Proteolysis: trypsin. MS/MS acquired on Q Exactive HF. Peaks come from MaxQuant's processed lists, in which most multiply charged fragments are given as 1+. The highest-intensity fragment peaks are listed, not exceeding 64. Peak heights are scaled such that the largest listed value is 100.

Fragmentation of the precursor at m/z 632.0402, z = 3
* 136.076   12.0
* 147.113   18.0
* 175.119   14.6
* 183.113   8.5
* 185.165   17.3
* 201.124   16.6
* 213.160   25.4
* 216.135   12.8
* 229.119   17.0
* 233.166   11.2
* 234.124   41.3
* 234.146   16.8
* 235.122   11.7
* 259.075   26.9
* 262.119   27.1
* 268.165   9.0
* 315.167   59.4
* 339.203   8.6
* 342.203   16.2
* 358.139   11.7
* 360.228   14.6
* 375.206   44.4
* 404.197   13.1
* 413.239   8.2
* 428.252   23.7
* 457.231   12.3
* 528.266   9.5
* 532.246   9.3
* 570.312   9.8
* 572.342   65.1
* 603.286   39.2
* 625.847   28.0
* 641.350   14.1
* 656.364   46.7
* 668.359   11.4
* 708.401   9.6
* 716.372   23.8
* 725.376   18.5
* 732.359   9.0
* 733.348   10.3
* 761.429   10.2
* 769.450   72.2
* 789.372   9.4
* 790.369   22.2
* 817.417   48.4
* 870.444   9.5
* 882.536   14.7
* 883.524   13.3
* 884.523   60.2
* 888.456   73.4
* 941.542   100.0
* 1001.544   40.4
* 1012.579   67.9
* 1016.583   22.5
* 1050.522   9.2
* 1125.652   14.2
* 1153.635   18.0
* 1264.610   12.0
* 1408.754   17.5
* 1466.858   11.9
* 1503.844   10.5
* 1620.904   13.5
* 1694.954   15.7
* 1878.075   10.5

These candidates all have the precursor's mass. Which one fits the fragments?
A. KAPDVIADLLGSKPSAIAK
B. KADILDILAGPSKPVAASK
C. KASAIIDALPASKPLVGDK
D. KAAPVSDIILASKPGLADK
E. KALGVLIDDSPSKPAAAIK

(B)
The b and y ion matches total 3 for A, 15 for B, 3 for C, 3 for D and 5 for E.

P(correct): 99%
Marked peaks: y1 = 147.11, b2-NH3 = 183.11, internal DI-CO = 201.12, y2-H2O = 216.14, internal DI = 229.12, y2 = 234.15, internal PVA = 268.17, b3 = 315.17, internal LAGP = 339.20, y7-NH3++ = 342.20, internal ADIL = 413.24, b4 = 428.25, internal DILD = 457.23, y6 = 572.34, b6 = 656.36, b7 = 769.45, b8 = 882.54, y18++ = 883.52, y9 = 884.52, y10 = 941.54, y11 = 1012.58, y12 = 1125.65, y15 = 1466.86, y17 = 1694.95